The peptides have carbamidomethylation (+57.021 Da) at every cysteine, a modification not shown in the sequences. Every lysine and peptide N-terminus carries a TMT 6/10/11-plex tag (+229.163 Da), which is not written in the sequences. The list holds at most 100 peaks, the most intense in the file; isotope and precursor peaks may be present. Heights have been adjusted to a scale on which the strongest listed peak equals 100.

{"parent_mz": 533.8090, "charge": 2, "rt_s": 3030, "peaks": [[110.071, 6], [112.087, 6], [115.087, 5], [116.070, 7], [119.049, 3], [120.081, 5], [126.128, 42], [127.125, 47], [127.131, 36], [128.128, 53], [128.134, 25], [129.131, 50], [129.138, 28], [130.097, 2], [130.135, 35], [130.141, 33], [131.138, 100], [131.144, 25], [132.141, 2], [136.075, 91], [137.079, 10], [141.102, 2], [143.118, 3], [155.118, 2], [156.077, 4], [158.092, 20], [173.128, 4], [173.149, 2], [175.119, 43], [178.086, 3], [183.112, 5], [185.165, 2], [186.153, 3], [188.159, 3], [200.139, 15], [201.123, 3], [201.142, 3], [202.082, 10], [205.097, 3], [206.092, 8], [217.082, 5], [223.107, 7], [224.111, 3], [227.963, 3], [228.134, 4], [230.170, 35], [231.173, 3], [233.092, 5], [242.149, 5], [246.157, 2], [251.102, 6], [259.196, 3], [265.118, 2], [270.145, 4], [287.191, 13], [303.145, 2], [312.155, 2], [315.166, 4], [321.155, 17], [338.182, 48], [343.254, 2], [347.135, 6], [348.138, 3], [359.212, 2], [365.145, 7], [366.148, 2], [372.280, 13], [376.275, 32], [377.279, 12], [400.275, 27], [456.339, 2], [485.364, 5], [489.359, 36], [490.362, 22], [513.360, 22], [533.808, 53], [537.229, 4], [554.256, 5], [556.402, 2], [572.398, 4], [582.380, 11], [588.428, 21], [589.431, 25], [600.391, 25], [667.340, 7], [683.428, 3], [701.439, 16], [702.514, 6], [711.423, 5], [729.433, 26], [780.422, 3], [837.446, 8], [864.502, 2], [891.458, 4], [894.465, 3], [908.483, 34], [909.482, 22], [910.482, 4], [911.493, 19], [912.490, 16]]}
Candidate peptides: {"GIISEYR": 0.60, "GLLSEYR": 0.40}
These differ only by I and L, which have the same mass.
Observed mass: 1065.603 Da
Ions assigned (first sequence):
reporter	131.138
immonium Y	136.075
precursor++	533.808
reporter	128.128
reporter	129.131
y2	338.182
reporter	127.125
y1	175.119
reporter	126.128
reporter	127.131
reporter	130.135
cleaved tag	230.170
reporter	130.141
reporter	129.138
b2	400.275
b5	729.433
b4	600.391
reporter	131.144
reporter	128.134
b3	513.360
y1-NH3	158.092
y2-NH3	321.155
a5	701.439
a2	372.280
b1	287.191
b4-H2O	582.380
immonium Y isotope	137.079
y5	667.340
immonium R-NH3	112.087
b5-H2O	711.423
y4	554.256
internal SE	217.082
internal IS-H2O	183.112
a3	485.364
a4	572.398
internal IS-CO	173.128
y4-NH3	537.229
y6	780.422
internal IS	201.123
cleaved tag isotope	231.173
a1	259.196
reporter isotope	132.141

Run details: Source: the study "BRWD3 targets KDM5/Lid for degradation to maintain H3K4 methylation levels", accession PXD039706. The analysed material came from Drosophila melanogaster. Experimental condition: material: embryos; time: 18-24 h after egg laying; extract: anti-HA immunoprecipitation; mixed conditions: BRWD3-HA IP and Oregon-R control IP, 3 replicates each. Enzyme used for proteolysis: trypsin. Setup: Orbitrap Fusion, HCD.